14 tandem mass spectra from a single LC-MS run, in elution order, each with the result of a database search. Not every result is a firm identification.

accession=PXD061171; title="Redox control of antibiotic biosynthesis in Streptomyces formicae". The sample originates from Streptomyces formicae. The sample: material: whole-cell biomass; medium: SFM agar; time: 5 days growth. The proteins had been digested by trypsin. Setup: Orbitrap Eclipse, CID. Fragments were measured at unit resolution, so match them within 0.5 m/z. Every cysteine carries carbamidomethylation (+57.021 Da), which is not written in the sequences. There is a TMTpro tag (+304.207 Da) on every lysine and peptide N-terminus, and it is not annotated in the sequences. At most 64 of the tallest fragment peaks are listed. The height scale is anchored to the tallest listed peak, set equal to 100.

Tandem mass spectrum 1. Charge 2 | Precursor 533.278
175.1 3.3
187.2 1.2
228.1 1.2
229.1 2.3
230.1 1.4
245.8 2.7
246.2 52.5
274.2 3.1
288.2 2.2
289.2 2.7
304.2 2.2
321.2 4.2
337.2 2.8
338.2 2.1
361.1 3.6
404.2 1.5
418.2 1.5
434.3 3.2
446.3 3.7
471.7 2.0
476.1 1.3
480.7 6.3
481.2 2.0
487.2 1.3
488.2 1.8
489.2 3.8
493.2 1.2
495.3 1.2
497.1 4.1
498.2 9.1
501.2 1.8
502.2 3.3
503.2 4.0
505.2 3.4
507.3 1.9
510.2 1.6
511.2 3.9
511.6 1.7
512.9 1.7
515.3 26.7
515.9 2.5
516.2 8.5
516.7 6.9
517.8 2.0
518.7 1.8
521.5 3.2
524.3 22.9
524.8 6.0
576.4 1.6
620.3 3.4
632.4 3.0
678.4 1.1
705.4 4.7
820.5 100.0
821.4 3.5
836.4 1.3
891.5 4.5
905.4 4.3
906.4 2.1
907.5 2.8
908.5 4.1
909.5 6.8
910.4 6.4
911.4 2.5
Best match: EAAEDAR
Probability correct: 0.85
Bond coverage: 5 of 6
Annotated peaks: 820.5 = b5, 246.2 = y2, 524.3 = parent-H2O++, 705.4 = b4, 891.5 = b6, 361.1 = y3, 821.4 = b5 M+1, 505.2 = b2, 175.1 = y1, 434.3 = b1, 632.4 = y6, 229.1 = y2-NH3

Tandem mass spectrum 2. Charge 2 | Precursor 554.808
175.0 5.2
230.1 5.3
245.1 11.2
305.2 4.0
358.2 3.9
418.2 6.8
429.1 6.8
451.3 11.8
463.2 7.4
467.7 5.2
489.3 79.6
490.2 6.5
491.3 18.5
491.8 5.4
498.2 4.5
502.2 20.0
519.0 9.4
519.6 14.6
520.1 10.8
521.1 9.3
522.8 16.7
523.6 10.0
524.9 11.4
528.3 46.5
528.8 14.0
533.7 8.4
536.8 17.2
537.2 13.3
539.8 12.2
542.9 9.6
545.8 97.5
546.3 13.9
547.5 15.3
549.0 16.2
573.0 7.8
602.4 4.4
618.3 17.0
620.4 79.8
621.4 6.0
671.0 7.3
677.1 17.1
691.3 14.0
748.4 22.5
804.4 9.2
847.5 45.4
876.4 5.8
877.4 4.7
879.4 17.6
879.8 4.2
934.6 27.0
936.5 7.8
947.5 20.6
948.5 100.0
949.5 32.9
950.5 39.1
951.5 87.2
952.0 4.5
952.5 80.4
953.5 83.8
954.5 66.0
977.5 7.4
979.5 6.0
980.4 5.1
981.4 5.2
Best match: WEAGVSR
Probability correct: 0.85
Bond coverage: 6 of 6
Annotated peaks: 545.8 = parent-H2O++, 620.4 = b2, 489.3 = y5, 847.5 = b5, 934.6 = b6, 748.4 = b4, 491.3 = b1, 618.3 = y6, 691.3 = b3, 245.1 = y2-NH3 or y5++, 463.2 = a1, 418.2 = y4, 490.2 = y5 M+1, 621.4 = b2 M+1, 175.0 = y1, 602.4 = b2-H2O

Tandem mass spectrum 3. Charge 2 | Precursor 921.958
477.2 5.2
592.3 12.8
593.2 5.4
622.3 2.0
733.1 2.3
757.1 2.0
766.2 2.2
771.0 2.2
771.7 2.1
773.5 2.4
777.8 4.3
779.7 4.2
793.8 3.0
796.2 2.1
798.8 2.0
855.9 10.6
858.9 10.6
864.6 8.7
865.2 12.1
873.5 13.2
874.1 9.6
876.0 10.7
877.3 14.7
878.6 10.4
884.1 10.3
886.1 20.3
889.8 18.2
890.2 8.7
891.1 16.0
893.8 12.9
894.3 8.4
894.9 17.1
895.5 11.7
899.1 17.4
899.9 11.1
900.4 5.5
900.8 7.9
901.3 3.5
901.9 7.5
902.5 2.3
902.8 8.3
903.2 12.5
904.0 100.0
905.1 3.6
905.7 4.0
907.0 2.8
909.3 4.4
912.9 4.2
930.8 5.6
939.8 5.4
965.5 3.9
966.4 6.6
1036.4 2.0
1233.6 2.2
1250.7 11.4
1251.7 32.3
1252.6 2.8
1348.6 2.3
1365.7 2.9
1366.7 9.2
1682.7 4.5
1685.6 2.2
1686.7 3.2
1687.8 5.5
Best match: unassigned

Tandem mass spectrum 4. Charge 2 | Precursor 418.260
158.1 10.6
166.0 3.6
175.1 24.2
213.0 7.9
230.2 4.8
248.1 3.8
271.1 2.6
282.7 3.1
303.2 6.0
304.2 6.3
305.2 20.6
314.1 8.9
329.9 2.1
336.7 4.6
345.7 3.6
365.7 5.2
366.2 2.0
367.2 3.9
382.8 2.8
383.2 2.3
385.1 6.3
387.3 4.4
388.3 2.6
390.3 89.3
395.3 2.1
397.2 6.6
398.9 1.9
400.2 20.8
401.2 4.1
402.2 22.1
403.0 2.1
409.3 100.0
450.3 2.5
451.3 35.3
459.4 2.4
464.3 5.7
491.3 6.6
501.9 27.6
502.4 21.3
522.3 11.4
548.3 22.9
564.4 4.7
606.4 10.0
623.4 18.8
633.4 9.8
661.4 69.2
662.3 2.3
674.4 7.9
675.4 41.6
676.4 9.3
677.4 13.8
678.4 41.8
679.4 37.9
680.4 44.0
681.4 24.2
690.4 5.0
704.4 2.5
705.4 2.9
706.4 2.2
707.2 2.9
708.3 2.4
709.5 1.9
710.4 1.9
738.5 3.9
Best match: unidentified

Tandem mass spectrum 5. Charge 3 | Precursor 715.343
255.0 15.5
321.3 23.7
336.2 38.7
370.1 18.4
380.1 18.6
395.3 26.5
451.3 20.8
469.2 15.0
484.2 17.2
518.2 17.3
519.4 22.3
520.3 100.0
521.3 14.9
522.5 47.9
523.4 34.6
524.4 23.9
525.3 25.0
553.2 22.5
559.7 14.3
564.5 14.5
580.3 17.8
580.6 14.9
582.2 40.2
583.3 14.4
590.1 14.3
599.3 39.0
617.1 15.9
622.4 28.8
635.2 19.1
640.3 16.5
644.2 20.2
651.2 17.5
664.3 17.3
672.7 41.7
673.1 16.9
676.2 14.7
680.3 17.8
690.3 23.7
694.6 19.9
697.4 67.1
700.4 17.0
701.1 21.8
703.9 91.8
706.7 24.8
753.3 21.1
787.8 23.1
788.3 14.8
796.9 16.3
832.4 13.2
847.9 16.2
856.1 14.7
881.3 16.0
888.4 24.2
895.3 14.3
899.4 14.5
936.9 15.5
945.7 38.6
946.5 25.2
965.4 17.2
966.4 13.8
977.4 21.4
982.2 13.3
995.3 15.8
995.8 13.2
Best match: no reliable match

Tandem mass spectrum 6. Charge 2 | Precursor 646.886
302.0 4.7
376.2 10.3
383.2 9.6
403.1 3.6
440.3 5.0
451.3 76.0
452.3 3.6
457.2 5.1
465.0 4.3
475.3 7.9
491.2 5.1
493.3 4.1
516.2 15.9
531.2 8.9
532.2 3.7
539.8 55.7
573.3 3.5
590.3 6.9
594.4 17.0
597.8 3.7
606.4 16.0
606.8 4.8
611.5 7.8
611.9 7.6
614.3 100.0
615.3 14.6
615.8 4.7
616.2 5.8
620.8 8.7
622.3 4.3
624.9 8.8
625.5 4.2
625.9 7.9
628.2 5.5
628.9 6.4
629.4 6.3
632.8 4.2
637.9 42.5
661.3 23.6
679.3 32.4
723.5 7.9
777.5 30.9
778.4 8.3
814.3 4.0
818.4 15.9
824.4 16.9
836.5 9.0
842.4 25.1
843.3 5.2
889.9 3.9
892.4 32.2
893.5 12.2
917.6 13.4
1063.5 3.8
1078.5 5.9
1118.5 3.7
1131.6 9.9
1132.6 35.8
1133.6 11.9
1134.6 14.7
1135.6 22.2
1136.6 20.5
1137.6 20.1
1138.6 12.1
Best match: AVFTLGPQR
Probability correct: 0.90
Bond coverage: 6 of 8
Annotated peaks: 637.9 = parent-H2O++, 594.4 = a3, 818.4 = y7, 917.6 = y8, 376.2 = b1, 383.2 = y3-NH3, 836.5 = b5, 475.3 = b2, 723.5 = b4, 440.3 = y4-NH3, 622.3 = b3, 1118.5 = b8

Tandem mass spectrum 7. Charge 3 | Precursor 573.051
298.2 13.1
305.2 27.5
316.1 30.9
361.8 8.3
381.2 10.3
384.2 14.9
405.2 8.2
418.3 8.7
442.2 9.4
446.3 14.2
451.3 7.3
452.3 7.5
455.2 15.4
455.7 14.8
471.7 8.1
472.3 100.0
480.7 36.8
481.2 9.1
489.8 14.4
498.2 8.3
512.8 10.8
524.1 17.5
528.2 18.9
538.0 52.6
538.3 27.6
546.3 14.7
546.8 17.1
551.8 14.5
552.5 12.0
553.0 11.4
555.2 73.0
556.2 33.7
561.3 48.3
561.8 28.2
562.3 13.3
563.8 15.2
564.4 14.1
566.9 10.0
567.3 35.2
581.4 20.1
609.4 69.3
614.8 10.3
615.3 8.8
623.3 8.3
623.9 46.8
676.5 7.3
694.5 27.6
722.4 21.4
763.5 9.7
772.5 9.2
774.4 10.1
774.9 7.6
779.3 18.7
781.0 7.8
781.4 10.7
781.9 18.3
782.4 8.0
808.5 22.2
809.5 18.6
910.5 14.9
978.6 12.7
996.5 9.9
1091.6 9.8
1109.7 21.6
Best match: unidentified

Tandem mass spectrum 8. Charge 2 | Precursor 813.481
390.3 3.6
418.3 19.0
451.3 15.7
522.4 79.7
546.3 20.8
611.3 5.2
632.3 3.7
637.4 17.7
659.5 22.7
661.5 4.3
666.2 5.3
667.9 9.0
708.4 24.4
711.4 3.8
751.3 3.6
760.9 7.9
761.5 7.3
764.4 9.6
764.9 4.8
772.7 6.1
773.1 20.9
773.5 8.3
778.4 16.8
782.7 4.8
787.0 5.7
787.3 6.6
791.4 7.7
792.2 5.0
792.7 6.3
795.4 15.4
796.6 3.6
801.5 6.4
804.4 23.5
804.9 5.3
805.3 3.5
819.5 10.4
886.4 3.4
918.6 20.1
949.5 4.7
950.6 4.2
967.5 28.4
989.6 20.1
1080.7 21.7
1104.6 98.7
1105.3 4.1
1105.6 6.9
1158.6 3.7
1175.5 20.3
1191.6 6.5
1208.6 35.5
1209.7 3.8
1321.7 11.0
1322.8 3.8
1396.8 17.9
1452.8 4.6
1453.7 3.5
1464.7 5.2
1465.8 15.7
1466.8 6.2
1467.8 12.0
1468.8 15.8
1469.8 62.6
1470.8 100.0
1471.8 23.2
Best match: unassigned

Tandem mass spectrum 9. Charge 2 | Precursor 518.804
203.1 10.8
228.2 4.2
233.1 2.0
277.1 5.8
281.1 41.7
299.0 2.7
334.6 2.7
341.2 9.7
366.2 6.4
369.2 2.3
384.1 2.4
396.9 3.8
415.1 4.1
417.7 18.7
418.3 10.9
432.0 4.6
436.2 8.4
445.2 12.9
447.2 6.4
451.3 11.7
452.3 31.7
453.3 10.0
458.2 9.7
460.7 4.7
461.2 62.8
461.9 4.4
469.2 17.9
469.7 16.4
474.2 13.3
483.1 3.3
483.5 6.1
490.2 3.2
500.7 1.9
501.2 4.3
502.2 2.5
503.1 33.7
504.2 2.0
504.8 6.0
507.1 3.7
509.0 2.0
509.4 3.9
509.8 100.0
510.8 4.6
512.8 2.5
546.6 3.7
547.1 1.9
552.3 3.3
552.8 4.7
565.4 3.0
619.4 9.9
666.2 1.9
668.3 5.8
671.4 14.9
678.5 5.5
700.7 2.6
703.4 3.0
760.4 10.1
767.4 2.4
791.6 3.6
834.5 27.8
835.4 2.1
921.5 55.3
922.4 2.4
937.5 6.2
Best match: LPGVYSP
Probability correct: 0.25
Annotated peaks: 509.8 = parent-H2O++, 921.5 = b6, 834.5 = b5, 671.4 = b4, 418.3 = b1, 203.1 = y2, 619.4 = y6, 447.2 = y4-H2O, 366.2 = y3, 922.4 = b6 M+1, 835.4 = b5 M+1

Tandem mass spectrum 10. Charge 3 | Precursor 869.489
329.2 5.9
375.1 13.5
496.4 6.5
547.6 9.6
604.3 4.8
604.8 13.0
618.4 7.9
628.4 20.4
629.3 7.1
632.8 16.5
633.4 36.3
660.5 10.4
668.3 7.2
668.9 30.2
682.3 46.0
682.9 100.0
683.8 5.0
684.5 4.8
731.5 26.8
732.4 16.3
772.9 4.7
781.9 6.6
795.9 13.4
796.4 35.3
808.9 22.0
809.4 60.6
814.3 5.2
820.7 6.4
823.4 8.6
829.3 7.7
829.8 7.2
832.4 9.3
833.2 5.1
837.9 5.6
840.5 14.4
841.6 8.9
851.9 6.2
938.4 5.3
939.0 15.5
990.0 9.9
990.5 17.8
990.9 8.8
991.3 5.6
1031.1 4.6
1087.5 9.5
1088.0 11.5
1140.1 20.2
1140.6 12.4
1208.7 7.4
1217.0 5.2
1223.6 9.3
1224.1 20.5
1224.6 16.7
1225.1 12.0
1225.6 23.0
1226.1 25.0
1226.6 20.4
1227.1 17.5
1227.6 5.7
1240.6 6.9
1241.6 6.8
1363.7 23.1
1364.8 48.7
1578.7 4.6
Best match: ELALPPVSVRPAETVDAVEPGR
Probability correct: 0.80
Annotated peaks: 731.5 = b4, 628.4 = y6, 1140.1 = b19++, 990.5 = b16++, 939.0 = y18++, 1087.5 = y21++, 832.4 = b13++ or y16-H2O++, 1223.6 = y12-NH3, 823.4 = b13-H2O++, 618.4 = b3, 629.3 = y6 M+1, 1240.6 = y12, 1241.6 = y12 M+1, 329.2 = y3, 1217.0 = b21++, 1031.1 = y20++

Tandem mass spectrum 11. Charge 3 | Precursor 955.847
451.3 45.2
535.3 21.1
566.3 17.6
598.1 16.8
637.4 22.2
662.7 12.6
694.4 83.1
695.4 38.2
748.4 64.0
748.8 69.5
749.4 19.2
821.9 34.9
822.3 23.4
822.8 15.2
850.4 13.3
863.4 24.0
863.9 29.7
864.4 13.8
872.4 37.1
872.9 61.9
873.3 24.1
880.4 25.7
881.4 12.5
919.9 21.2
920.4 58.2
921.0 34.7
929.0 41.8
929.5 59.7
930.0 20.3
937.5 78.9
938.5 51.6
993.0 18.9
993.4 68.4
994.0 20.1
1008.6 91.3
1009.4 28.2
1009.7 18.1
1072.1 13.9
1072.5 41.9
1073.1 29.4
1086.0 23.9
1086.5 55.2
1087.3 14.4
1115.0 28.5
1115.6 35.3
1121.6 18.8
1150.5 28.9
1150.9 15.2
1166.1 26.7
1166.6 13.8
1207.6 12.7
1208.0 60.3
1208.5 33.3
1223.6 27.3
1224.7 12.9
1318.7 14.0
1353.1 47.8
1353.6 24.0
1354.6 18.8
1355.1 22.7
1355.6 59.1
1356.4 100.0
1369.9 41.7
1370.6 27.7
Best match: unknown

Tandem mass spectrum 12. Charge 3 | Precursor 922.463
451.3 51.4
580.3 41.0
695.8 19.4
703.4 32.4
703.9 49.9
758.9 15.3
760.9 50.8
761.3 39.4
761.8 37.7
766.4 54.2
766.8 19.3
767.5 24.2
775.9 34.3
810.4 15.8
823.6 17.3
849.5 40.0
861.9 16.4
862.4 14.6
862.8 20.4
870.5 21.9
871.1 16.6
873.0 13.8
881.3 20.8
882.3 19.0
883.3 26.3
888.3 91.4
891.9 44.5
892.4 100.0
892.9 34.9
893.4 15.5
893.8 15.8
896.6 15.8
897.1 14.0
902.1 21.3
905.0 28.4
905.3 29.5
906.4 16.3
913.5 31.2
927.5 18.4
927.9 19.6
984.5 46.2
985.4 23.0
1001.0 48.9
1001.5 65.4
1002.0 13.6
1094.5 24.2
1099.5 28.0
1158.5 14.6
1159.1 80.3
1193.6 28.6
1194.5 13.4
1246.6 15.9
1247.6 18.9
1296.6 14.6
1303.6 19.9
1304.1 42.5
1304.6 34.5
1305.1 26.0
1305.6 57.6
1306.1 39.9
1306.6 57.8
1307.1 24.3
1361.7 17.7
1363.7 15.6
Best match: no confident match

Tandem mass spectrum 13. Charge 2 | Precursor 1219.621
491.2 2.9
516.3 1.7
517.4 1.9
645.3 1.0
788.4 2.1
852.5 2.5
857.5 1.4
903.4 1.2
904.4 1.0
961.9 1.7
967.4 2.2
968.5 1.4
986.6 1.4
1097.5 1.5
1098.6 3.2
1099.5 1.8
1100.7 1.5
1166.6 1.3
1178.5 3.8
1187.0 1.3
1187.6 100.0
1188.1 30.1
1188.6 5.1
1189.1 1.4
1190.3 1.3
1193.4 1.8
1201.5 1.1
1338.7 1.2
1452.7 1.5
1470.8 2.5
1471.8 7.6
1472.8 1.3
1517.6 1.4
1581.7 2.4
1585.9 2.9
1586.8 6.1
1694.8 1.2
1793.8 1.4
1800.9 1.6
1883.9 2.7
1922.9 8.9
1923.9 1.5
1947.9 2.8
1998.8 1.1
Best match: no reliable match

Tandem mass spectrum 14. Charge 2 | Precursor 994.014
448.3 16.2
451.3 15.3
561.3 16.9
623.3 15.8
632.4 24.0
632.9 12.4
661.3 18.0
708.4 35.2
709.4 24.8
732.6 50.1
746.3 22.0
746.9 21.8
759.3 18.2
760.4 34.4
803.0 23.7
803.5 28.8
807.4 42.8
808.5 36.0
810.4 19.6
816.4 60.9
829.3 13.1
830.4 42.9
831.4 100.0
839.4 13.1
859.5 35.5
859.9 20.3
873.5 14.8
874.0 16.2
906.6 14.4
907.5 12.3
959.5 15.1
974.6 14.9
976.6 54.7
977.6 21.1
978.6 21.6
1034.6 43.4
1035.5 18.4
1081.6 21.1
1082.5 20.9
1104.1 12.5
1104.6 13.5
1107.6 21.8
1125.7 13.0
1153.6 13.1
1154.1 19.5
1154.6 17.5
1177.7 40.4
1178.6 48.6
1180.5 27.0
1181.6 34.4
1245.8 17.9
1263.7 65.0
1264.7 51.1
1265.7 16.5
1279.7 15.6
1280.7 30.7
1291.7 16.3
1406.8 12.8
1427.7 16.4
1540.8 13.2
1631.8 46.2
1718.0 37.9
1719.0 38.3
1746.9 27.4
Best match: none found